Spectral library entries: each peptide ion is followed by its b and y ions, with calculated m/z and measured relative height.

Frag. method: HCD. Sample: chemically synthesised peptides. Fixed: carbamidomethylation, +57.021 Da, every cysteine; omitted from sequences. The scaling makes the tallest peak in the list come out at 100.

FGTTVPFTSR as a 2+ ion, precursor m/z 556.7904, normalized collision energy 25
175.119 / 1 y1, 205.097 / 5 b2, 262.151 / 1 y2, 304.164 / 5 y5(2+)
306.145 / 6 b3, 353.698 / 2 y6(2+), 363.199 / 1 y3, 404.222 / 1 y7(2+)
407.193 / 2 b4, 454.745 / 2 y8(2+), 483.256 / 1 y9(2+), 506.261 / 6 b5
510.267 / 1 y4, 603.314 / 1 b6, 607.320 / 100 y5, 706.388 / 9 y6
807.436 / 8 y7, 851.430 / 1 b8, 908.484 / 3 y8, 965.505 / 3 y9

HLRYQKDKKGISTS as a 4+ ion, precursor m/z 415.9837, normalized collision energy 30
106.050 / 100 y1, 204.129 / 2 b3(2+), 207.098 / 16 y2, 251.150 / 12 b2
314.503 / 2 b7(3+), 349.690 / 6 b5(2+), 357.202 / 6 b8(3+), 360.716 / 3 y7(2+)
399.900 / 13 b9(3+), 413.738 / 14 b6(2+), 418.907 / 5 b10(3+), 456.602 / 59 b11(3+)
471.251 / 53 b7(2+), 485.612 / 80 b12(3+), 508.623 / 3 y13(3+), 519.295 / 93 b13(3+)
535.299 / 11 b8(2+), 570.315 / 4 b4, 599.346 / 7 b9(2+), 627.857 / 8 b10(2+)
684.399 / 18 b11(2+), 698.373 / 5 b5, 727.915 / 2 b12(2+), 941.495 / 5 b7

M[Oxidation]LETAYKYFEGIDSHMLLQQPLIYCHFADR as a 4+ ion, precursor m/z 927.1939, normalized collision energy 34
175.119 / 46 y1, 261.127 / 32 b2, 361.183 / 15 y3, 390.169 / 23 b3
427.210 / 7 b7(2+), 484.706 / 16 y7(2+), 491.217 / 7 b4, 508.251 / 23 y4
541.248 / 6 y8(2+), 562.254 / 9 b5, 645.310 / 37 y5, 646.316 / 43 y10(2+)
710.346 / 12 y11(2+), 710.352 / 12 y17(3+), 720.344 / 6 b18(3+), 725.317 / 6 b6
774.375 / 8 y12(2+), 805.341 / 48 y6, 832.879 / 5 b14(2+), 901.409 / 15 b15(2+)
966.929 / 12 b16(2+), 968.404 / 100 y7, 1016.476 / 10 b8, 1021.509 / 5 y16(2+)
1023.471 / 26 b17(2+), 1072.520 / 5 y26(3+), 1080.013 / 19 b18(2+), 1081.488 / 53 y8
1122.538 / 6 y18(2+), 1144.042 / 9 b19(2+), 1194.572 / 18 y9, 1208.072 / 14 b20(2+)
1291.625 / 76 y10, 1419.684 / 12 y11

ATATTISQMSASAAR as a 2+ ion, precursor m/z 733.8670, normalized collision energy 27
173.092 / 7 b2, 175.119 / 15 y1, 246.156 / 5 y2, 317.193 / 6 y3
345.177 / 7 b4, 404.225 / 8 y4, 446.225 / 4 b5, 475.262 / 7 y5
559.309 / 5 b6, 562.294 / 21 y6, 693.335 / 21 y7, 698.348 / 3 y14(2+)
821.393 / 22 y8, 908.425 / 100 y9, 1021.510 / 35 y10, 1122.557 / 29 y11
1223.605 / 9 y12, 1294.642 / 5 y13

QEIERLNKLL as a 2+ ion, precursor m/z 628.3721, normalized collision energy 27
132.102 / 11 y1, 245.186 / 14 y2, 258.108 / 10 b2, 506.283 / 36 b8(2+)
562.825 / 100 b9(2+), 883.463 / 19 b7, 885.552 / 10 y7, 998.636 / 19 y8
1011.558 / 24 b8

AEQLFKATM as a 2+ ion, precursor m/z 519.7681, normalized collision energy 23
150.058 / 66 y1, 201.087 / 83 b2, 251.106 / 36 y2, 299.157 / 2 y5(2+)
322.143 / 9 y3, 329.146 / 85 b3, 394.719 / 3 b7(2+), 419.728 / 94 y7(2+)
442.230 / 36 b4, 445.243 / 19 b8(2+), 450.238 / 40 y4, 484.250 / 10 y8(2+)
589.298 / 21 b5, 597.307 / 100 y5, 710.391 / 99 y6, 717.393 / 5 b6
788.430 / 36 b7, 838.449 / 85 y7, 889.478 / 59 b8

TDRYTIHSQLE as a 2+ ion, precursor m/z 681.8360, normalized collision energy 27
148.060 / 34 y1, 217.082 / 15 b2, 261.145 / 22 y2, 444.222 / 12 b7(2+)
476.235 / 10 y4, 487.738 / 23 b8(2+), 551.767 / 100 b9(2+), 573.799 / 9 y9(2+)
608.309 / 70 b10(2+), 613.294 / 26 y5, 637.294 / 8 b5, 750.378 / 22 b6
887.437 / 43 b7, 974.469 / 20 b8

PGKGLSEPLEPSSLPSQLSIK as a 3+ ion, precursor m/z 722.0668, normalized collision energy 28
147.113 / 3 y1, 155.081 / 1 b2, 260.197 / 2 y2, 283.176 / 6 b3
335.182 / 2 b7(2+), 347.229 / 5 y3, 383.708 / 15 b8(2+), 386.732 / 23 y7(2+)
440.250 / 14 b9(2+), 443.274 / 3 y8(2+), 453.282 / 4 b5, 460.313 / 2 y4
504.772 / 38 b10(2+), 540.314 / 4 b6, 553.298 / 6 b11(2+), 578.832 / 82 y11(2+)
588.372 / 1 y5, 596.814 / 4 b12(2+), 640.330 / 9 b13(2+), 643.354 / 3 y12(2+)
669.357 / 23 b7, 675.404 / 5 y6, 696.872 / 11 b14(2+), 748.422 / 6 y14(2+)
766.409 / 2 b8, 772.456 / 100 y7, 879.493 / 14 b9, 885.540 / 8 y8
909.486 / 1 b18(2+), 941.512 / 1 y18(2+), 972.572 / 13 y9, 1005.560 / 1 y19(2+)
1008.536 / 47 b10, 1009.544 / 22 b20(2+), 1059.604 / 9 y10, 1156.657 / 46 y11
1192.621 / 1 b12, 1279.653 / 2 b13, 1285.700 / 3 y12, 1392.737 / 3 b14

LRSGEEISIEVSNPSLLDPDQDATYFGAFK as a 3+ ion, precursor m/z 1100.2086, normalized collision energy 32
147.113 / 13 y1, 183.113 / 4 y3(2+), 294.181 / 17 y2, 365.218 / 5 y3
422.240 / 28 y4, 543.289 / 5 b5, 557.791 / 13 b10(2+), 569.308 / 34 y5
607.325 / 9 b11(2+), 650.841 / 6 b12(2+), 672.331 / 23 b6, 680.314 / 37 y12(2+)
707.862 / 5 b13(2+), 732.372 / 22 y6, 756.389 / 5 b14(2+), 785.415 / 27 b7
799.905 / 6 b15(2+), 833.419 / 20 y7, 872.447 / 23 b8, 904.456 / 24 y8
942.954 / 12 y17(2+), 985.531 / 37 b9, 1019.483 / 18 y9, 1114.574 / 50 b10
1147.542 / 17 y10, 1213.642 / 29 b11, 1262.569 / 11 y11, 1300.674 / 19 b12
1359.622 / 100 y12, 1414.717 / 69 b13, 1474.649 / 38 y13, 1587.733 / 20 y14
1939.997 / 13 b18

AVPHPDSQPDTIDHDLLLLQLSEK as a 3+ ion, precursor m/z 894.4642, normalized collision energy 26
147.113 / 2 y1, 171.113 / 3 b2, 268.166 / 2 b3, 276.155 / 2 y2
363.187 / 6 y3, 405.224 / 13 b4, 476.271 / 4 y4, 573.265 / 1 b11(2+)
604.330 / 4 y5, 617.304 / 1 b6, 654.880 / 7 y11(2+), 712.393 / 3 y12(2+)
717.414 / 6 y6, 755.850 / 2 b14(2+), 768.935 / 1 y13(2+), 813.363 / 5 b15(2+)
819.459 / 8 y14(2+), 830.498 / 7 y7, 832.395 / 5 b8, 869.905 / 3 b16(2+)
925.499 / 8 y16(2+), 926.447 / 6 b17(2+), 943.582 / 6 y8, 982.989 / 6 b18(2+)
1033.044 / 7 y18(2+), 1039.531 / 4 b19(2+), 1044.474 / 2 b10, 1056.666 / 5 y9
1090.558 / 3 y19(2+), 1103.561 / 3 b20(2+), 1139.084 / 100 y20(2+), 1160.103 / 1 b21(2+)
1171.693 / 4 y10, 1207.614 / 5 y21(2+), 1256.140 / 6 y22(2+), 1258.606 / 1 b12
1268.140 / 1 b23(2+), 1308.752 / 3 y11, 1373.633 / 3 b13, 1423.779 / 3 y12
1849.991 / 2 y16